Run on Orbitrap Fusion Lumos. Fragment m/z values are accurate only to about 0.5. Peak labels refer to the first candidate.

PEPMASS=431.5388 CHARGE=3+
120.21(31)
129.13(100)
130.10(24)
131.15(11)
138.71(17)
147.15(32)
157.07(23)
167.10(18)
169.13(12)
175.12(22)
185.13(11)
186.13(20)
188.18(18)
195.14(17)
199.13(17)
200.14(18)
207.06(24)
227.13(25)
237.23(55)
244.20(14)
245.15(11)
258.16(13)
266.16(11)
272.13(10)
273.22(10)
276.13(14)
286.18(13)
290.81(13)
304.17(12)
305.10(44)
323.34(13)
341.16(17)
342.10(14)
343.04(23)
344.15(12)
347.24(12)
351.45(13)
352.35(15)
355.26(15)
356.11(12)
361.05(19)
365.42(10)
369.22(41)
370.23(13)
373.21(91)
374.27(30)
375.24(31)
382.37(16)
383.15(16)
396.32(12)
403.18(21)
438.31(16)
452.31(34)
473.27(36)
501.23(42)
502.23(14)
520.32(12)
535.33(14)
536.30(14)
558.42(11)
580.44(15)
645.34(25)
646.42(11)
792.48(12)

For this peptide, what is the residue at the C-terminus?
Lysine, written K.

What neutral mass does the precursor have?
Neutral mass = 3 × (m/z − 1.00728) = 1291.595 Da.

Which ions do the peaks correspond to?
y1 at 147.15, y2 at 276.13, y2^2 at 138.71, y3 at 373.21, y5 at 558.42, y6 at 645.34, y6^2 at 323.34, y7 at 792.48, b2 at 305.10, y1-H2O at 129.13, y2-H2O at 258.16, y3-H2O at 355.26, b2-H3PO4 at 207.06, b3-H3PO4 at 304.17, b4-H3PO4 at 403.18, b4 or y4 at 501.23, Imm-F at 120.21, y3 13C at 374.27, y6 13C at 646.42

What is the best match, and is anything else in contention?
HS(ph)PVFSGKPEK, probability 99%

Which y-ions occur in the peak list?
y1, y2, y3, y5, y6 and y7.

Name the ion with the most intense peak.
The peak at m/z 129.13 comes from y1-H2O, that is, the last residue (K), charge 1+ after loss of water.